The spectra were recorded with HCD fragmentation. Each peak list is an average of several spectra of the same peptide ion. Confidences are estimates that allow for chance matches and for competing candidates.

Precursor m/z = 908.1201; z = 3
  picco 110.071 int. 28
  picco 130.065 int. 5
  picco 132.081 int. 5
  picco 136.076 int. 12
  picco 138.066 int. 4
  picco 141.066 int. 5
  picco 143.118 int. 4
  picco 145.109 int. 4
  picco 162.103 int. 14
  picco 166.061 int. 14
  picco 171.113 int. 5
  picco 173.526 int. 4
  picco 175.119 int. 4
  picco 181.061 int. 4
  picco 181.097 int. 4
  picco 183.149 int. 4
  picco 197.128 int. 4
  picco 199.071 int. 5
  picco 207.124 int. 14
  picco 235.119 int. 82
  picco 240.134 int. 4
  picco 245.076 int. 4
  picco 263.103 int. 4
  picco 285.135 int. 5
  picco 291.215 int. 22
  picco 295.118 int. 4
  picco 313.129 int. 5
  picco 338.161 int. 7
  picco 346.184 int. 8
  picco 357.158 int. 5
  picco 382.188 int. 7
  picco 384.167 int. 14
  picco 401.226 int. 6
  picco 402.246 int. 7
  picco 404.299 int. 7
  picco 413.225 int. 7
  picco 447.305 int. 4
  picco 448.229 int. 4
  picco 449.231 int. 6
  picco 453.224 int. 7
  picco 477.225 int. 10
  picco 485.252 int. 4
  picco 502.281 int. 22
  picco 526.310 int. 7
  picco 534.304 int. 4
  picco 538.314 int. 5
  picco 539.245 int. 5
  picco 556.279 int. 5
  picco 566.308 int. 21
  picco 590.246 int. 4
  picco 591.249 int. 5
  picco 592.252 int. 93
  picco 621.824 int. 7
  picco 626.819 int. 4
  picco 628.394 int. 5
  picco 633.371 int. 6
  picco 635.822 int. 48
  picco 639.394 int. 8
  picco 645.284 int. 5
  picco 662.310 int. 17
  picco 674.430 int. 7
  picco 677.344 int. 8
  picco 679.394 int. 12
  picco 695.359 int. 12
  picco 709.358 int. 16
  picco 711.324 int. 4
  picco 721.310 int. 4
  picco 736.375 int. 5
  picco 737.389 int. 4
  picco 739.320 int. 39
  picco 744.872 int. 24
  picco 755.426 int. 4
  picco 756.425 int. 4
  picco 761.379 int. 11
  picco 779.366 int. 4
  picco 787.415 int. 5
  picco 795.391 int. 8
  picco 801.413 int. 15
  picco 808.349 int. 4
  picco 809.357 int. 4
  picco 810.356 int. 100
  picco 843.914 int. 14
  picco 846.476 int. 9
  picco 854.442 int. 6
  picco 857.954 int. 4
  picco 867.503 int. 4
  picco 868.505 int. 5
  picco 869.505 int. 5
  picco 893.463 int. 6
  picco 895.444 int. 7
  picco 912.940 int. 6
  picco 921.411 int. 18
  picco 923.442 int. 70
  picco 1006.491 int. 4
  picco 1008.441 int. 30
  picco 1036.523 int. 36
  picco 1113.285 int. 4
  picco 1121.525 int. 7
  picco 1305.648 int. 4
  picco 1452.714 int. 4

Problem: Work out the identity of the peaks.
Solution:
y1+ +R	175.119
y4+ +PVM	502.281
y5+ +C(+57.02)	662.310
y6+ +V	761.379
y7+ +C(+57.02)	921.411
y8+ +S	1008.441
y9+ +L	1121.525
y11+ +AI	1305.648
y12+ +F	1452.714
y13++ +H	795.391
y14++ +P	843.914
b2+ +(+144.10)-SN	346.184
b3+ +M	477.225
b4+ +D	592.252
b5+ +F	739.320
b6+ +A	810.356
b7+ +L	923.442
b8+ +L	1036.523
b10++ +PH	635.822
b11++ +F	709.358
b12++ +A	744.872
b13++ +I	801.413
b14++ +L	857.954
y4-NH3+	485.252
y5-NH3+	645.284
b5-H2O+	721.310
b10-H2O++	626.819
a3+	449.231
a5+	711.324
a7+	895.444
internal PV	197.128
internal PH-CO	207.124
internal PH	235.119
internal DF	263.103
internal HF	285.135
internal VC(+57.02)P	357.158
internal PHF	382.188
internal PHFA	453.224
internal PHFAI	566.308
internal PHFAIL	679.394
imm H	110.071
whole tag	145.109

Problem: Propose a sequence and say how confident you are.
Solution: (+144.10)-SNMDFALLPHFAILSC(+57.02)VC(+57.02)PVMR, probability 0.99

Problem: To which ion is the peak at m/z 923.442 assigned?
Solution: The signal at m/z 923.442 is annotated b7+: the first 7 residues (SNMDFAL), charge 1+.

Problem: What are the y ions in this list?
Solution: y1, y4, y5, y6, y7, y8, y9, y11, y12, y13 and y14.

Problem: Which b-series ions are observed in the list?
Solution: b2, b3, b4, b5, b6, b7, b8, b10, b11, b12, b13 and b14.